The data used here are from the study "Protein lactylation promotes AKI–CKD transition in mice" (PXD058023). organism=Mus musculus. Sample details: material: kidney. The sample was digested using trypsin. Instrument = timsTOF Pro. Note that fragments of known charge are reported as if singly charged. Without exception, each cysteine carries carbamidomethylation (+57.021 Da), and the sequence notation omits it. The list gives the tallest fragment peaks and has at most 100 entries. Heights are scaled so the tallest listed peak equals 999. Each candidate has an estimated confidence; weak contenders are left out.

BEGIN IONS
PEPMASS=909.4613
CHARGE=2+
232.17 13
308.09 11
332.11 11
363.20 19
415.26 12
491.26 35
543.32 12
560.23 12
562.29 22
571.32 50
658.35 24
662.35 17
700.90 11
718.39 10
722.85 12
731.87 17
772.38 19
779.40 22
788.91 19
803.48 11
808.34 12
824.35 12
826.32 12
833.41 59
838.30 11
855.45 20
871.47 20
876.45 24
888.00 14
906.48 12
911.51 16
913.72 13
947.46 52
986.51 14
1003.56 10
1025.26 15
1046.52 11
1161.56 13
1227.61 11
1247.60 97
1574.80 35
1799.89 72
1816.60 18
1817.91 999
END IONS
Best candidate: GWLK[+86.0368]SNVNDGVAQSTR (prob. 90%)
Modified residues: hydroxyisobutyrylation on K4; Elemental formula: C77H124N24O27; Calculated monoisotopic mass: 1816.9068 Da; Precursor mass error: +0.7 ppm; Share of listed intensity explained: 77%; Bonds covered: 10 of 15; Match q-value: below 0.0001; Taxon: Mus musculus; Observed mass: 1816.908 Da; Residues whose order the peaks leave open: G1-W2, L3-K4, G10-V11, S14-R16
Peak labels: y3 (363.20), y4 (491.26), y5 (562.29), y7 (718.39), y8 (833.41), y9 (947.46), y10 (1046.52), y12 (1247.60), y14 (1574.80), b4 (571.32), b5 (658.35), b7 (871.47), y13-NH3²⁺ (722.85), y14-NH3²⁺ (779.40), a4 (543.32), parent (1817.91)